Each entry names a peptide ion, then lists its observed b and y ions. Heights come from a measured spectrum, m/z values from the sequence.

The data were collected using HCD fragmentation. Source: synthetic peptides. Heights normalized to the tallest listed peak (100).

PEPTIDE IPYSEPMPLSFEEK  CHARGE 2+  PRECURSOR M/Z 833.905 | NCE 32
147.113(34) [y1+]
211.144(56) [b2+]
276.155(23) [y2+]
374.207(8) [b3+]
539.268(12) [y9++]
552.266(17) [y4+]
590.282(20) [b5+]
603.789(7) [y10++]
639.298(24) [y5+]
728.837(2) [y12++]
777.363(33) [y13++]
818.375(7) [b7+]
849.435(50) [y7+]
915.428(4) [b8+]
980.476(9) [y8+]
1028.512(5) [b9+]
1077.529(100) [y9+]
1206.571(5) [y10+]
1262.613(8) [b11+]
1293.603(19) [y11+]
1391.655(1) [b12+]
1456.667(19) [y12+]
1553.719(3) [y13+]

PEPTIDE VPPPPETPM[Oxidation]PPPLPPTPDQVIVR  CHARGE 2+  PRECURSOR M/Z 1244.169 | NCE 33
175.119(55) [y1+]
197.128(36) [b2+]
614.398(46) [y5+]
714.914(21) [y13++]
763.440(48) [y14++]
826.478(21) [y7+]
1097.583(38) [y20++]
1121.631(76) [y10+]
1146.109(100) [y21++]
1194.635(62) [y22++]
1525.874(65) [y14+]
1769.962(31) [y16+]

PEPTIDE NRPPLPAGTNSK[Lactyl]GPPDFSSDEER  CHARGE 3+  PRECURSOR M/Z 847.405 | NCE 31
175.119(25) [y1+]
271.151(22) [b2+]
289.674(1) [b5++]
304.162(12) [y2+]
338.200(2) [b6++]
402.230(2) [b8++]
433.204(10) [y3+]
435.185(1) [y7++]
452.754(1) [b9++]
509.775(5) [b10++]
541.225(13) [y9++]
548.231(3) [y4+]
553.291(5) [b11++]
578.341(44) [b5+]
589.752(100) [y10++]
618.262(1) [y11++]
635.263(6) [y5+]
653.349(8) [b12++]
675.394(44) [b6+]
681.860(5) [b13++]
718.320(7) [y12++]
722.295(21) [y6+]
730.386(9) [b14++]
746.431(22) [b7+]
761.836(1) [y13++]
803.452(6) [b8+]
836.426(1) [b16++]
869.364(24) [y7+]
904.500(8) [b9+]
909.960(3) [b17++]
933.411(2) [y17++]
981.937(2) [y18++]
984.391(9) [y8+]
996.992(1) [b19++]
1018.543(7) [b10+]
1081.443(32) [y9+]
1105.575(16) [b11+]
1135.532(4) [y21++]
1178.496(29) [y10+]
1235.517(47) [y11+]
1305.691(19) [b12+]
1362.712(18) [b13+]
1435.634(4) [y12+]
1459.765(1) [b14+]
1522.666(2) [y13+]
1865.815(1) [y17+]
1962.868(1) [y18+]

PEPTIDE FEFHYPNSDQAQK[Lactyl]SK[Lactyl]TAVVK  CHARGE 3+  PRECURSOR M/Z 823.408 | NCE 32
147.113(8) [y1+]
173.128(14) [y3++]
246.181(6) [y2+]
277.118(3) [b2+]
345.250(1) [y3+]
416.287(2) [y4+]
502.803(2) [y8++]
517.334(4) [y5+]
561.246(3) [b4+]
566.832(1) [y9++]
569.235(3) [b9++]
602.351(1) [y10++]
633.265(3) [b10++]
717.451(2) [y6+]
724.309(4) [b5+]
804.483(12) [y7+]
824.431(100) [y14++]
954.489(1) [y16++]
1004.599(6) [y8+]
1132.657(4) [y9+]
1137.464(3) [b9+]
1203.694(1) [y10+]
1265.522(1) [b10+]